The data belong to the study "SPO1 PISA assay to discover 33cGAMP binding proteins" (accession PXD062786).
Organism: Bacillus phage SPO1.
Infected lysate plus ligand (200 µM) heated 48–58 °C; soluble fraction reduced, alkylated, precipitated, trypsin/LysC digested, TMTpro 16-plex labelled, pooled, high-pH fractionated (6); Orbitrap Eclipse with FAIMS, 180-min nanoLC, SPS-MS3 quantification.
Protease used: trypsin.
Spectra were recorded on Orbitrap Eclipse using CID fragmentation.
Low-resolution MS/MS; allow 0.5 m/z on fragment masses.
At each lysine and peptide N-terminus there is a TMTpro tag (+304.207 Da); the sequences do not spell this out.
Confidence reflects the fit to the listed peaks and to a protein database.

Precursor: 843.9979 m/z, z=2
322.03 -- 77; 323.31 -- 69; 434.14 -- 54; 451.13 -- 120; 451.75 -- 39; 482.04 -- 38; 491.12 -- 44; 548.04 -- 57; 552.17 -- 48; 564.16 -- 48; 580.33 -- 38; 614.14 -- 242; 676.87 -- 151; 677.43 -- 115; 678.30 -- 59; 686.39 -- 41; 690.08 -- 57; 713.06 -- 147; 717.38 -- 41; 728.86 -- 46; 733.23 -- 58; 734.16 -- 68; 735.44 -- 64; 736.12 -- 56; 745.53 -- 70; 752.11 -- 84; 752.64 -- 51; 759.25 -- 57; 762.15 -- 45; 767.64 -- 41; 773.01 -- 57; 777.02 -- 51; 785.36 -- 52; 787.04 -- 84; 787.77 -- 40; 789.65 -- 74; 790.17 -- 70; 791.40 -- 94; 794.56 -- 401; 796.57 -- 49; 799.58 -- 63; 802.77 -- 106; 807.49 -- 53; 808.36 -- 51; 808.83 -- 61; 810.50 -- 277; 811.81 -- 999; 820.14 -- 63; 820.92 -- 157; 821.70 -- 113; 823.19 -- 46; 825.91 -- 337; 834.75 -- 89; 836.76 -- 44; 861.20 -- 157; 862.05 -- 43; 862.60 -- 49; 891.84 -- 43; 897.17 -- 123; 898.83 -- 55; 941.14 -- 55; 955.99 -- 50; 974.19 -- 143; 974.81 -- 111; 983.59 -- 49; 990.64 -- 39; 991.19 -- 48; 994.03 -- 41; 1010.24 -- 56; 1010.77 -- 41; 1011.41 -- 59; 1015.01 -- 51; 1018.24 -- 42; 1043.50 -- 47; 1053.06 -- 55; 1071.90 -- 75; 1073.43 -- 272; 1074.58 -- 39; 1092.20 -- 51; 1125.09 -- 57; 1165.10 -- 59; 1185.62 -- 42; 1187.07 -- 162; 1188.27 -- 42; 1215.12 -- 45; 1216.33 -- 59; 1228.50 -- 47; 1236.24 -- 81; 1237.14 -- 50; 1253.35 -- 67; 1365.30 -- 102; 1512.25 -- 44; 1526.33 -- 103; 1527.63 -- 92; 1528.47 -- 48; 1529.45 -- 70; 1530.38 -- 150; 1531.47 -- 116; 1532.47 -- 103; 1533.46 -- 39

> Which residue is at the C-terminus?
Lysine [K].

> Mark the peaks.
| m/z | ion |
|---|---|
| 451.13 | y1 |
| 491.12 | b2 |
| 614.14 | y2 |
| 676.87 | b4 |
| 713.06 | y3 |
| 790.17 | b5 |
| 834.75 | prec-H2O 2+ |
| 861.20 | b6 |
| 862.05 | b6 13C |
| 897.17 | y5 |
| 974.19 | b7 |
| 1073.43 | b8 |
| 1074.58 | b8 13C |

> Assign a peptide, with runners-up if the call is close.
EGADIAIVYK - firm, 99%

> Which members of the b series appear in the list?
b2, b4, b5, b6, b7 and b8.

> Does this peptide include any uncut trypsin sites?
No, none.